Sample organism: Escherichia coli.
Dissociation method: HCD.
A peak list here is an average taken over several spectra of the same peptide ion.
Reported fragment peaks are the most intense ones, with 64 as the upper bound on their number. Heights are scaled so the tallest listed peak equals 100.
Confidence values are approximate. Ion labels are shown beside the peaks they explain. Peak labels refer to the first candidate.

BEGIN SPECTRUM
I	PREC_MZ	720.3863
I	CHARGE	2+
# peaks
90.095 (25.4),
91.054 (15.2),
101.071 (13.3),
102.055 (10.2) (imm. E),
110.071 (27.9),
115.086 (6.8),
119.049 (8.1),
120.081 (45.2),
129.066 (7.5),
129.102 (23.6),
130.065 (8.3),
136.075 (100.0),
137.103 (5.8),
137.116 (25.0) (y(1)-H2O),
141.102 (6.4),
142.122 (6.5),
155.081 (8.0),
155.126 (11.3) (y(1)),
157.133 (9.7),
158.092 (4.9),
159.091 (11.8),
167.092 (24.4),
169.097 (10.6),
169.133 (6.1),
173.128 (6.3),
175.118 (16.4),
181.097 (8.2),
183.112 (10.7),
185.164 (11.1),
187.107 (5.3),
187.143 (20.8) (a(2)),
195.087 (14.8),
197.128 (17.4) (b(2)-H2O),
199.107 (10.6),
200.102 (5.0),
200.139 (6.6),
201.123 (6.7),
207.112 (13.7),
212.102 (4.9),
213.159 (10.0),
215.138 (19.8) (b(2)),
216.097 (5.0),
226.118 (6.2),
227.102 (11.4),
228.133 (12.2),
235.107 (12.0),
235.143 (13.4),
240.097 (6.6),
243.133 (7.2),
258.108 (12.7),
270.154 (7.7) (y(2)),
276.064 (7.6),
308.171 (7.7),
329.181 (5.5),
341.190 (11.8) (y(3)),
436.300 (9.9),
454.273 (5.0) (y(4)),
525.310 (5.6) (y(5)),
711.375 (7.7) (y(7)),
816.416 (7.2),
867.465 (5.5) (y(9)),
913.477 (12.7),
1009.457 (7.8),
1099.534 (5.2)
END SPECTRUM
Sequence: ITLNMGVGEAIADK(+8)
Estimated confidence: 90%
Mods: a heavy SILAC label on K14
Share of listed intensity explained: 18%
Bond coverage: 8 of 13